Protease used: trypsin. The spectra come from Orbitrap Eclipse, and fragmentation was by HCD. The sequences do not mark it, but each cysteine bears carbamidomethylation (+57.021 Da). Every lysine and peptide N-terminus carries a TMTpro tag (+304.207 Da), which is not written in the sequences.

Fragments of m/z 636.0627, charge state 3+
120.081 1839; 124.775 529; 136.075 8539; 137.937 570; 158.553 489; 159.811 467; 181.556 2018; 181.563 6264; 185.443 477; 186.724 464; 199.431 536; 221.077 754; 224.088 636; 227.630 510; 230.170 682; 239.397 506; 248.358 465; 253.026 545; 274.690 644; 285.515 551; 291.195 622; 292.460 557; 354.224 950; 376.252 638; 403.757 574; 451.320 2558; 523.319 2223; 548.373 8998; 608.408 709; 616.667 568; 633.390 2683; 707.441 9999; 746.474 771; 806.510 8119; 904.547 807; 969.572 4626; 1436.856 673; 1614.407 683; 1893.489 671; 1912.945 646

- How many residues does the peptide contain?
  Residues: 11.

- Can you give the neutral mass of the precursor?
  In daltons, 1905.166, from (m/z − 1.00728) × 3.

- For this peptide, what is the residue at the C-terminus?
  K (lysine).

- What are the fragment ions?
  120.08 [immonium F]; 136.08 [immonium Y]; 274.69 [y2++]; 376.25 [b1]; 451.32 [y1]; 523.32 [b2]; 548.37 [y2]; 608.41 [a3]; 707.44 [b4]; 806.51 [b5]; 969.57 [b6]

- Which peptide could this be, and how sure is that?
  AFIAVYYLLPK (0.99)

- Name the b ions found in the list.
  b1, b2, b4, b5 and b6.